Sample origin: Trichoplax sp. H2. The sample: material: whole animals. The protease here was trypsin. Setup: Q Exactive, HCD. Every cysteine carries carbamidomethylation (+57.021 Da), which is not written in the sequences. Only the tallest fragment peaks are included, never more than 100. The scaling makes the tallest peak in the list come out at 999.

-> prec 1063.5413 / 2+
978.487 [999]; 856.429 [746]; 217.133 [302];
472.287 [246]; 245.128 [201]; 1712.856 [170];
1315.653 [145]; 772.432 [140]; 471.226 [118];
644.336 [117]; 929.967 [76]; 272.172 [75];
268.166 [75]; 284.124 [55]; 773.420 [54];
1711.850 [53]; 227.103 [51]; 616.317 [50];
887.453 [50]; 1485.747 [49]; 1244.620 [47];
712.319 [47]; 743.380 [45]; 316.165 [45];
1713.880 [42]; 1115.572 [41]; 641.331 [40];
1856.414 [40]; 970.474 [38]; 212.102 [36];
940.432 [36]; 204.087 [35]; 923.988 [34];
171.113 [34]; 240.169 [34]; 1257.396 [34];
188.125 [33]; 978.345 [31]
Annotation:
171.113: b2
217.133: PF-CO internal
227.103: PE internal
240.169: a3
245.128: PF internal
268.166: b3
272.172: y2
284.124: PEG internal
471.226: PFPE internal
472.287: y4
641.331: b6
644.336: y6
743.380: y14++
772.432: y7
856.429: y16++
887.453: y8
929.967: y17++
978.487: y18++
1115.572: y10
1244.620: y11
1315.653: y12
1485.747: y14
1711.850: y16
ID: AVPFPEGLAEDIDKGDVTPR (0.99)
PTMs: none | Molecular formula: C94H148N24O32 | Precursor error: -0.5 ppm | Matched intensity: 84% | Bond coverage: 12 of 19 | Stretches of unproven order: A1-V2, P5-E6, G7-L8, D11-I12, G15-D16, V17-T18, P19-R20